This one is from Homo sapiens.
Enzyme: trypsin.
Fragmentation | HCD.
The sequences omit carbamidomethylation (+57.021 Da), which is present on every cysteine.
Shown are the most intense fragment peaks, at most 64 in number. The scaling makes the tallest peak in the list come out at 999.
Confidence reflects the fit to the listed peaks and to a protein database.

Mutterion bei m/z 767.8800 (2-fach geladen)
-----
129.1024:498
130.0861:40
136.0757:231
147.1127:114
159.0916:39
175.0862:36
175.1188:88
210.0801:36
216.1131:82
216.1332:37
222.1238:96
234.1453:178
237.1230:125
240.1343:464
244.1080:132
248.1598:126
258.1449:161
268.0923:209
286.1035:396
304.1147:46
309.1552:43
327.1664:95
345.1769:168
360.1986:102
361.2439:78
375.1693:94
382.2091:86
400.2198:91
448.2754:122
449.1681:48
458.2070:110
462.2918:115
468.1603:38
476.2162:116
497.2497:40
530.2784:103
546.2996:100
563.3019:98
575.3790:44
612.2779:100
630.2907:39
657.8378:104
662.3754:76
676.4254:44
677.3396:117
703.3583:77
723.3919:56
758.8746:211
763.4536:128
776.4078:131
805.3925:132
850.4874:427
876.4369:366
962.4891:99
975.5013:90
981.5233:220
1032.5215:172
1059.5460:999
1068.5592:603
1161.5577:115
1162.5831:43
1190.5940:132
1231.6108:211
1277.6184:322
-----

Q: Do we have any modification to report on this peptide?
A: The answer is no.

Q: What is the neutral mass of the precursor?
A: 1533.745 Da. Working: subtract the proton mass 1.00728 from the m/z, then multiply by 2.

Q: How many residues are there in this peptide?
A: Peptide length = 13 residues.

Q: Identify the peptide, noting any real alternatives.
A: EKSMPWNVDTLSK - firm

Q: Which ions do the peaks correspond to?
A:
1059.55 y9
129.10 y1-H2O
240.13 b2-H2O
1277.62 y11
758.87 prec-H2O++
234.15 y2
345.18 b3
258.14 b2
1190.59 y10
776.41 y7
448.28 y4
476.22 b4
147.11 y1
458.21 b4-H2O
530.28 y9++
612.28 internal PWNVD
962.49 y8
563.30 y5
327.17 b3-H2O
703.36 y12++
662.38 y6
130.09 y1-NH3
497.25 internal PWNV
159.09 W immonium
216.13 y2-H2O

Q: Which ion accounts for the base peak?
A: mz=1059.5460; ion=y9; description=the last 9 residues (PWNVDTLSK), charge 1+

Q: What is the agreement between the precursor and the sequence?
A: Calculated m/z: 767.8821; error: -2.8 ppm.

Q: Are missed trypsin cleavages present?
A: Total missed: 1 (after K2).

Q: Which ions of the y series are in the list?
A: y1, y2, y4, y5, y6, y7, y8, y9, y10, y11 and y12.